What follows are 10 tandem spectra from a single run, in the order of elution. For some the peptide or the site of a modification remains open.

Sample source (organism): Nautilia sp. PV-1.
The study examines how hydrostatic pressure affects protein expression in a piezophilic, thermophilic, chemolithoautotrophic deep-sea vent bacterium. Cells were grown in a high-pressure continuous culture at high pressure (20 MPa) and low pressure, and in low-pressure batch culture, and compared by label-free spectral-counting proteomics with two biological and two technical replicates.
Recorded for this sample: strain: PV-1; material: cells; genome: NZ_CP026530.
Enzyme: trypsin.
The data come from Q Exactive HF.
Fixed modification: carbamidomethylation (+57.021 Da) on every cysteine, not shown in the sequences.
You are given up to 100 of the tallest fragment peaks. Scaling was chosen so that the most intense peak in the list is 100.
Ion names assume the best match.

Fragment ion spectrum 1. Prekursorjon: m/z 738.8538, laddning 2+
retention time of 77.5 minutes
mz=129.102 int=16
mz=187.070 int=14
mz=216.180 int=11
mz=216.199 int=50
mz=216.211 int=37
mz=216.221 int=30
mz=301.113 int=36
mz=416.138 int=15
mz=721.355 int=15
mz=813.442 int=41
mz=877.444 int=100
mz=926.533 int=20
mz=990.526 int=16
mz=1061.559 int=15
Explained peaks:
  721.355 y6
  877.444 y8
  990.526 y9
  1061.559 y10
  187.070 b2
  301.113 b3
  416.138 b4
  129.102 y1-18
  813.442 y8-64
  926.533 y9-64
Ranked matches:
1. N(deam)ANDAIGVM(ox)QIADK | 0.85
Elemental formula: C60H101N17O24S; Monoisotopic mass: 1475.6926 Da; Intensity explained: 69%; Bonds covered: 6 of 13; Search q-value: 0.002; Protein: Flagellin (NAMH_1612, B9L6L1); Residues: 67-80

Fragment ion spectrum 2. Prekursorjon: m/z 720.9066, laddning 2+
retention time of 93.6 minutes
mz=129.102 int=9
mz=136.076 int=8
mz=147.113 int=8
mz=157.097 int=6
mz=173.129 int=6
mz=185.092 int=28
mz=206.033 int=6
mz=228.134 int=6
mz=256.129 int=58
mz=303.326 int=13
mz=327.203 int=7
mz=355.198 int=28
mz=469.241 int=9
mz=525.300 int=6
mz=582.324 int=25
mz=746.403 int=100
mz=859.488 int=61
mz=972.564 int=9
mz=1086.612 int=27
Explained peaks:
  147.113 y1
  746.403 y8
  859.488 y9
  972.564 y10
  1086.612 y11
  185.092 b2
  256.129 b3
  355.198 b4
  469.241 b5
  582.324 b6
  129.102 y1-18
  157.097 a2
  228.134 a3
  327.203 a4
Ranked matches:
1. (ac)-AAAVNIIPTTTGAAK | 0.85
Elemental formula: C63H109N17O21; Monoisotopic mass: 1439.7984 Da; Intensity explained: 91%; Bonds covered: 7 of 14; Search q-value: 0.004; Protein: Glyceraldehyde-3-phosphate dehydrogenase (gap, B9L8A6); Residues: 205-219

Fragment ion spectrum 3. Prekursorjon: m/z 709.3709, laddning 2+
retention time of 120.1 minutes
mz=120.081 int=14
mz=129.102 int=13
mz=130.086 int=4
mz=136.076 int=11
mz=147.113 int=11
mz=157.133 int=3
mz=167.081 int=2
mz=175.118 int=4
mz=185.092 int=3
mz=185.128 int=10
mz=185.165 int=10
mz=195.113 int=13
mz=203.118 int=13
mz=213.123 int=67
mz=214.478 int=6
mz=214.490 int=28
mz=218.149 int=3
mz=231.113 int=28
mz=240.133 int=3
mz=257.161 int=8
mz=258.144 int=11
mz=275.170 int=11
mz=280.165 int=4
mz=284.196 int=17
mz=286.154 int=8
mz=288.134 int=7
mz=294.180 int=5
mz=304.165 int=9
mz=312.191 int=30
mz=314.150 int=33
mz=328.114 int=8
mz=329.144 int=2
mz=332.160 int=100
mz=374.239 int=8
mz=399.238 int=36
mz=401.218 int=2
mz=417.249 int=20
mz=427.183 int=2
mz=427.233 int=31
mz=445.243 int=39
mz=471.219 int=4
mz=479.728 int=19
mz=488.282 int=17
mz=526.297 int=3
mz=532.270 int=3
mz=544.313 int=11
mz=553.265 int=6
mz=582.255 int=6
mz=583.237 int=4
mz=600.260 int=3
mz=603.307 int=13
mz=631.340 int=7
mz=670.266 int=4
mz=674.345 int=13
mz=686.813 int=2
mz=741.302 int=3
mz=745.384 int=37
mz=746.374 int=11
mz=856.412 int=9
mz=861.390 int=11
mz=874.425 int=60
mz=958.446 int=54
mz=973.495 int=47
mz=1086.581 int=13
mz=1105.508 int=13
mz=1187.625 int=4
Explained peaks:
  147.113 y1
  275.170 y2
  374.239 y3
  488.282 y4
  603.307 y5
  674.345 y6
  745.384 y7
  874.425 y8
  973.495 y9
  1086.581 y10
  1187.625 y11
  231.113 b2
  332.160 b3
  445.243 b4
  544.313 b5
  129.102 y1-18
  130.086 y1-17
  257.161 y2-18
  258.144 y2-17
  856.412 y8-18
  314.150 b3-18
  427.233 b4-18
  526.297 b5-18
  203.118 a2
  304.165 a3
  417.249 a4
  329.144 internal DNV
  120.081 Imm-F
Ranked matches:
1. (+26)-FGTLVEAADNVQK | 0.85
Monoisotopic mass: 1416.7249 Da; Intensity explained: 57%; Bonds covered: 11 of 12; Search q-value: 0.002; Protein: Glutamine synthetase (glnA, B9L8G1); Residues: 227-239

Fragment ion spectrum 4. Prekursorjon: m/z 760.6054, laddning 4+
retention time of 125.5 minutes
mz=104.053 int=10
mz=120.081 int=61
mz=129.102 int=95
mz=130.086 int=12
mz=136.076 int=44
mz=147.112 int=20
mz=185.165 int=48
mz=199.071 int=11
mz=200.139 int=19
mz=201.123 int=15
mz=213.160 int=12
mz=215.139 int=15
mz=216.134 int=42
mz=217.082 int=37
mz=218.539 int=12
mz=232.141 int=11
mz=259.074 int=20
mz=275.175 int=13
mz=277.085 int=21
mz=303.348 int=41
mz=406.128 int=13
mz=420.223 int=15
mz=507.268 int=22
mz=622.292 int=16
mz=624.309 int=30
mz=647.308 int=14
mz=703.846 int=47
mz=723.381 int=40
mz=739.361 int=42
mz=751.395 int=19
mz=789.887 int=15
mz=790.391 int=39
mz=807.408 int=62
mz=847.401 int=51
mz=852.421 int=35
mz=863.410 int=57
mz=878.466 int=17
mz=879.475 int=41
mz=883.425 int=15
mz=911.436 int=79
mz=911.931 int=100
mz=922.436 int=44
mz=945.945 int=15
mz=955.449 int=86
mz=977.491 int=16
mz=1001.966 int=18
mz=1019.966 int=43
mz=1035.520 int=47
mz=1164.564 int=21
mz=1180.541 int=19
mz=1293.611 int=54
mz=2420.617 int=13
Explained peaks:
  232.141 y2
  507.268 y4
  622.292 y5
  807.408 y7
  922.436 y8
  1035.520 y9
  1164.564 y10
  1293.611 y11
  647.308 y11(2+)
  703.846 y12(2+)
  739.361 y13(2+)
  789.887 y14(2+)
  847.401 y15(2+)
  911.436 y17(2+)
  216.134 b2
  420.223 b4
  624.309 b6
  723.381 b7
  852.421 b8
  790.391 y7-17
  945.945 y18-18(2+)
  199.071 internal ES-18
  217.082 internal ES
  259.074 internal EM(ox)-18
  277.085 internal EM(ox)
  406.128 internal EM(ox)E
  104.053 Imm-M
  120.081 Imm-F
  911.931 y17(2+)+i
Ranked matches:
1. SKGFGFVEM(ox)ESGADTAIEELDGKDFQGR with an M+3 precursor | 0.99
Elemental formula: C130H198N34O48S; Monoisotopic mass: 3035.3818 Da; Intensity explained: 59%; Bonds covered: 18 of 27; Protein: RNA-binding protein (NAMH_1338, B9L5U3); Residues: 42-69

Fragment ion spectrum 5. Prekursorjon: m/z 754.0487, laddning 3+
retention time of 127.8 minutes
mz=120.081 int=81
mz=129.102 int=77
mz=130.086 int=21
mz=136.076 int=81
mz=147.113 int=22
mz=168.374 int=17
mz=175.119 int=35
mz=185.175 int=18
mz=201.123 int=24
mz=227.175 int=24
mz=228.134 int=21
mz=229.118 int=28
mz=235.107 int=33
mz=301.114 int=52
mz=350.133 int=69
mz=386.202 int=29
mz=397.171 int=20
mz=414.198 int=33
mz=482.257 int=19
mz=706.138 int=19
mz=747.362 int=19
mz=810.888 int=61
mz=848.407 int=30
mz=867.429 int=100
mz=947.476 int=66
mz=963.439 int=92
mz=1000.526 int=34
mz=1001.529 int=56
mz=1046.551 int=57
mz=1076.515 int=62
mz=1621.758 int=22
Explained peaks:
  147.113 y1
  747.362 y6
  848.407 y7
  963.439 y8
  1076.515 y9
  810.888 y15(2+)
  867.429 y16(2+)
  229.118 b2
  414.198 b4
  129.102 y1-18
  130.086 y1-17
  397.171 b4-17
  201.123 a2
  386.202 a4
  301.114 internal N(deam)AN
Ranked matches:
1. IN(deam)ANIIGTSAEVIDTAEDREK | 0.70
2. INAN(deam)IIGTSAEVIDTAEDREK | 0.20
Protein: Carbamoyl phosphate synthase large chain (carB, B9L7I5); Residues: 650-670

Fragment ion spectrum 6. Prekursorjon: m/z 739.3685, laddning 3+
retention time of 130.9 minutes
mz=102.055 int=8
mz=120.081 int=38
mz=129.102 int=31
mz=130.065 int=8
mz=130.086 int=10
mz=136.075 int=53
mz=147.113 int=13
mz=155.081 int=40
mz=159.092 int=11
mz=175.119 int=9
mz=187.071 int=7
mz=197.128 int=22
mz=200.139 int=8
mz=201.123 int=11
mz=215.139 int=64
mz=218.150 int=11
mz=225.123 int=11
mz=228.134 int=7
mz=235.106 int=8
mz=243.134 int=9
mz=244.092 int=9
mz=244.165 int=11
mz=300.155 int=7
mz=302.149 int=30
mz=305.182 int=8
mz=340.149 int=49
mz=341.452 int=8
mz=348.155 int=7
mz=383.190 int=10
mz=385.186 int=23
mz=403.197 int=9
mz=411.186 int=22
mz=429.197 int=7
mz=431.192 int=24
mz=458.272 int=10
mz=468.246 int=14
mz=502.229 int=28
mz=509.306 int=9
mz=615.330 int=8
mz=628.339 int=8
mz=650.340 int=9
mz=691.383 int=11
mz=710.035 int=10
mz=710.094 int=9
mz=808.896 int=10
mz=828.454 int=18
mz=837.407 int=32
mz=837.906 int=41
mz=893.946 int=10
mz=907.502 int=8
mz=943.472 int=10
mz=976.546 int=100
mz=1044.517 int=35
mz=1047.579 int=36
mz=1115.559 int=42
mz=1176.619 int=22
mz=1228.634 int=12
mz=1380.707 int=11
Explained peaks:
  175.119 y1
  691.383 y6
  828.454 y7
  943.472 y8
  1044.517 y9
  1115.559 y10
  1228.634 y11
  650.340 y12(2+)
  808.896 y15(2+)
  837.407 y16(2+)
  893.946 y17(2+)
  243.134 b2
  429.197 b4
  225.123 b2-18
  340.149 b3-18
  411.186 b4-18
  102.055 a1
  215.139 a2
  228.134 internal LGG
  244.092 internal GGE
  300.155 internal IDA
  120.081 Imm-F
  837.906 y16(2+)+i
Ranked matches:
1. EIDALGGEMALATDHAGIQFR with an M+1 precursor | 0.99
Elemental formula: C95H151N27O32S; Monoisotopic mass: 2214.0739 Da; Intensity explained: 42%; Bonds covered: 12 of 20; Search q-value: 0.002; Protein: tRNA uridine 5-carboxymethylaminomethyl modification enzyme MnmG (mnmG, B9L7W7); Residues: 59-79

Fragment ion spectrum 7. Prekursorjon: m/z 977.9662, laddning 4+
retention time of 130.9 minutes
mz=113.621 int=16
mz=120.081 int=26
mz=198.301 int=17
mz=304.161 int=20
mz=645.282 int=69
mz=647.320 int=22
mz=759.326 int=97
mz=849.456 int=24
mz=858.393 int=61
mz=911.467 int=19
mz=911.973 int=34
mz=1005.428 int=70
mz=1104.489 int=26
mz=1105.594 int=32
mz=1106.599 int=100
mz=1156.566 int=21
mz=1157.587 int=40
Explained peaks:
  304.161 y2
  645.282 y5
  759.326 y6
  858.393 y7
  1005.428 y8
  1104.489 y9
  647.320 b11(2+)
  911.467 b16(2+)
  1156.566 b20(2+)
  120.081 Imm-F
  911.973 b16(2+)+i
Ranked matches:
1. YPIKDSDEFVVVATTRPETYFGDTAVM(ox)VNPEDER with an M+2 precursor | 0.90
Elemental formula: C172H260N42O60S; Monoisotopic mass: 3905.8306 Da; Intensity explained: 67%; Bonds covered: 9 of 33; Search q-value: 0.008; Protein: Valine--tRNA ligase (valS, B9L9C7); Residues: 198-231

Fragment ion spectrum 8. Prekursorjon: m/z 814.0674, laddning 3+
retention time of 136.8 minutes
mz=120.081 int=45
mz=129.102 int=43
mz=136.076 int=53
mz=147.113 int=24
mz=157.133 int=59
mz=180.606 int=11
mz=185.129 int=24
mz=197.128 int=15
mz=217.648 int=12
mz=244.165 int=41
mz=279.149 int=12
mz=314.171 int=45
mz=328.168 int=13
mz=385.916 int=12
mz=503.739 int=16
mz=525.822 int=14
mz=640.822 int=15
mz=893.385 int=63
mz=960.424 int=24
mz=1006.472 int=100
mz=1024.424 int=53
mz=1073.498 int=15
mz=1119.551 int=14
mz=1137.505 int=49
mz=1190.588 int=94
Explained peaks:
  147.113 y1
  244.165 y2
  1024.424 y9
  1137.505 y10
  893.385 b7
  1006.472 b8
  503.739 b8(2+)
  1119.551 b9
  1190.588 b10
  129.102 y1-18
  960.424 y9-64
  157.133 internal IA-28
  185.129 internal IA
  136.076 Imm-Y
Ranked matches:
1. KEVYDED(me)IIAILNDTM(ox)DSTPK | 0.15
2. KEVYD(me)EDIIAILNDTM(ox)DSTPK | 0.15
3. KE(me)VYDEDIIAILNDTM(ox)DSTPK | 0.05
4. KEVYDE(me)DIIAILNDTM(ox)DSTPK | 0.05

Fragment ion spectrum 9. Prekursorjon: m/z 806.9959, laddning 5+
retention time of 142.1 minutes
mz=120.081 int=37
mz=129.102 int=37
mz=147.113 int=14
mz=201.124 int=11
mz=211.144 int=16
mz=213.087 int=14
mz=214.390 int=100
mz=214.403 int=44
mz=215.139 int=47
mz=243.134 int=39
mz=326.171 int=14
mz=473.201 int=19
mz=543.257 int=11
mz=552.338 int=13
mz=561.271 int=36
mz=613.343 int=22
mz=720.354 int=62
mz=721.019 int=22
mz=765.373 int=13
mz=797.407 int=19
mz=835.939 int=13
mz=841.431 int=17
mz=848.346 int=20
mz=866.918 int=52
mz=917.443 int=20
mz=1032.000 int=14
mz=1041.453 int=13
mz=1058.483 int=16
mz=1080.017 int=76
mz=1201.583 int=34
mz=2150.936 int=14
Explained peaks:
  147.113 y1
  841.431 y7
  866.918 y15(2+)
  917.443 y16(2+)
  1080.017 y19(2+)
  720.354 y19(3+)
  243.134 b2
  848.346 b7
  1058.483 b9
  129.102 y1-18
  1041.453 b9-17
  215.139 a2
  201.124 internal VT
  211.144 internal PL
  213.087 internal DP
  326.171 internal DPL
  120.081 Imm-F
Ranked matches:
1. IENDNFDPLIDQTLELPDITGFDSDEKLVTGHHYK with an M+2 precursor | 0.60

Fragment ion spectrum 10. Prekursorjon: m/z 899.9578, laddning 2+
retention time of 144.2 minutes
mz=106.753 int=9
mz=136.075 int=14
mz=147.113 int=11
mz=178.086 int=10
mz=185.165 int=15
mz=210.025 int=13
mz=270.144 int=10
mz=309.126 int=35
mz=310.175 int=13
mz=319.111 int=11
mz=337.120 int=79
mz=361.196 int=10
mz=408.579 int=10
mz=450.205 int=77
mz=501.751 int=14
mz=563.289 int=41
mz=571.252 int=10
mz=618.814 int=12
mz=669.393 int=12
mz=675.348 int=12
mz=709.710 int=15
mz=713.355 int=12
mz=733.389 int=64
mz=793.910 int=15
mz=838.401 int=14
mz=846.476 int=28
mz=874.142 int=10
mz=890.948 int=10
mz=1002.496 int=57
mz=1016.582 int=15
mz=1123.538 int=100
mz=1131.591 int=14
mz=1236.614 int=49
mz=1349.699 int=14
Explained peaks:
  147.113 y1
  310.175 y2
  838.401 y7
  1123.538 y10
  1236.614 y11
  618.814 y11(2+)
  1349.699 y12
  675.348 y12(2+)
  337.120 b2
  450.205 b3
  563.289 b4
  733.389 b6
  319.111 b2-18
  669.393 b6-64
  309.126 a2
  890.948 prec-18(2+)
  136.075 Imm-Y
Ranked matches:
1. (+26)-YM(ox)ILLGEVGGREEYK | 0.90
Monoisotopic mass: 1797.8971 Da; Intensity explained: 68%; Bonds covered: 8 of 14; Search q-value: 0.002; Protein: ATP-citrate synthase (ATP-citrate (Pro-S-)-lyase) (NAMH_0714, B9L917); Residues: 225-239